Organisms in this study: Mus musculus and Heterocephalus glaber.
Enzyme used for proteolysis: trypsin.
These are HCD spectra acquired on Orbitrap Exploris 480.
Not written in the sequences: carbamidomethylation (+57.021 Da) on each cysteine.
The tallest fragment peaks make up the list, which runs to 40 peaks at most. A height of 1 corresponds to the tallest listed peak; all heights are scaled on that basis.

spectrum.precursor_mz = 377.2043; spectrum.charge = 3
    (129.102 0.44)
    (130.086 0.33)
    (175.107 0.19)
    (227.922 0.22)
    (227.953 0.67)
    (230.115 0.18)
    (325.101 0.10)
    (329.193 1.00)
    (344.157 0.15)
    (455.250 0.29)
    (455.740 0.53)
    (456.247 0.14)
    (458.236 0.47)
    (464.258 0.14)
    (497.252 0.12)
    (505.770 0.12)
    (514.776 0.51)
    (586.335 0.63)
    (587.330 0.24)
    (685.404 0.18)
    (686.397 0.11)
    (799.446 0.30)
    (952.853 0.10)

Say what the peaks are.
* 329.193 = y3
* 458.236 = y4
* 586.335 = y5
* 685.404 = y6
* 799.446 = y7
* 464.258 = y8++
* 514.776 = y9++
* 455.250 = y8-H2O++
* 455.740 = y8-NH3++
* 505.770 = y9-H2O++
* 175.107 = a2
* 230.115 = internal TQ
* 344.157 = internal TQN

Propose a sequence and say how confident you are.
TTQNVKEPGR
Certainty: secure, 99%
Could also be: nothing close

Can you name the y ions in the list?
y3, y4, y5, y6, y7, y8 and y9.

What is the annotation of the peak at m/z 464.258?
The peak at m/z 464.258 belongs to y8++, i.e. the last 8 residues (QNVKEPGR), charge 2+.

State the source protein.
Regulator of G-protein signaling 7 (Rgs7, O54829, Mus musculus), residues 407 to 416; number of other genes with the same peptide: 2.